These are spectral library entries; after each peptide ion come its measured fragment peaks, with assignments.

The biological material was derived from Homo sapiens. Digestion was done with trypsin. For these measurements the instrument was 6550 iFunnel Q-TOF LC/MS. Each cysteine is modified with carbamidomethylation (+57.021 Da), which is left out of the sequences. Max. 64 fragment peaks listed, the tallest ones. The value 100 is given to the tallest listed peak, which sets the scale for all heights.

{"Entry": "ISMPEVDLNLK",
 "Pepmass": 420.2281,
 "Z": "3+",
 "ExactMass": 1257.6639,
 "mz": [102.055, 104.053, 111.090, 115.050, 130.049, 147.111, 158.089, 175.121, 182.079, 190.081, 191.085, 199.109, 202.125, 215.105, 217.137, 227.100, 229.117, 243.593, 246.144, 265.633, 280.163, 299.170, 302.645, 306.167, 306.665, 308.161, 314.168, 327.123, 330.190, 332.161, 332.202, 340.164, 358.141, 371.245, 374.240, 383.266, 390.535, 398.209, 405.938, 407.754, 409.206, 411.216, 414.532, 429.214, 449.003, 456.235, 456.302, 464.258, 482.710, 487.324, 492.738, 501.261, 535.224, 540.244, 547.195, 558.255, 559.746, 580.745, 602.351, 639.345, 646.746, 658.337, 701.420, 772.355],
 "h": [7, 16, 9, 11, 10, 21, 8, 8, 10, 8, 10, 16, 9, 6, 14, 8, 12, 15, 8, 6, 7, 10, 8, 13, 15, 8, 12, 15, 11, 12, 9, 8, 15, 11, 28, 7, 9, 8, 7, 19, 8, 14, 13, 22, 21, 13, 11, 29, 8, 19, 11, 7, 11, 8, 11, 39, 14, 9, 100, 8, 11, 8, 23, 8],
 "ion": ["Imm-E", "Imm-M", "", "", "", "y(1)", "", "", "", "", "", "", "", "", "", "", "", "", "", "", "", "", "", "", "", "", "", "", "", "b(3)", "", "", "int MPE", "", "y(3)", "", "", "", "", "", "", "", "", "b(4)", "", "", "", "y(8)++", "", "y(4)", "", "", "", "b(5)-H2O", "", "b(5)", "", "", "y(5)", "", "", "", "y(6)", "b(7)"]}
Confidence: 0.95

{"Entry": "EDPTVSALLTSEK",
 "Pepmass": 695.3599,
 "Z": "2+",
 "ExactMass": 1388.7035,
 "mz": [124.110, 137.070, 169.131, 171.113, 199.106, 201.123, 214.120, 217.079, 217.136, 218.141, 245.075, 246.132, 247.126, 276.153, 280.165, 296.120, 305.161, 333.172, 346.158, 359.172, 360.174, 361.170, 395.192, 397.094, 397.172, 422.729, 425.164, 431.178, 443.267, 458.243, 460.239, 464.233, 476.910, 478.230, 506.221, 507.227, 524.231, 555.301, 564.817, 571.273, 573.070, 573.321, 577.321, 629.317, 630.336, 677.821, 682.292, 686.351, 686.852, 690.393, 728.388, 744.165, 761.438, 802.380, 815.387, 817.387, 829.409, 830.461, 848.470, 930.473, 948.534, 1029.536, 1145.633, 1146.645],
 "h": [7, 8, 15, 13, 10, 7, 8, 10, 10, 11, 14, 9, 7, 11, 9, 9, 8, 9, 9, 10, 17, 25, 10, 7, 7, 8, 17, 8, 7, 11, 22, 21, 9, 13, 9, 16, 39, 7, 11, 7, 7, 100, 7, 12, 8, 8, 10, 10, 21, 16, 7, 10, 7, 7, 16, 30, 7, 7, 60, 14, 7, 7, 9, 9],
 "ion": ["", "", "", "int PT-CO", "int PT", "int TV", "", "a(2)", "", "", "b(2)", "", "", "y(2)", "", "", "", "", "y(3)-NH3", "", "", "", "", "", "", "", "b(4)-H2O", "", "", "", "", "y(4)", "", "", "", "", "b(5)-H2O", "", "", "", "", "y(11)++", "y(5)", "", "", "", "b(7)-H2O", "precursor-H2O++", "", "y(6)", "", "", "y(7)", "", "", "", "", "y(8)-H2O", "y(8)", "", "", "", "y(11)", "y(11) M+1"]}
Confidence: 0.99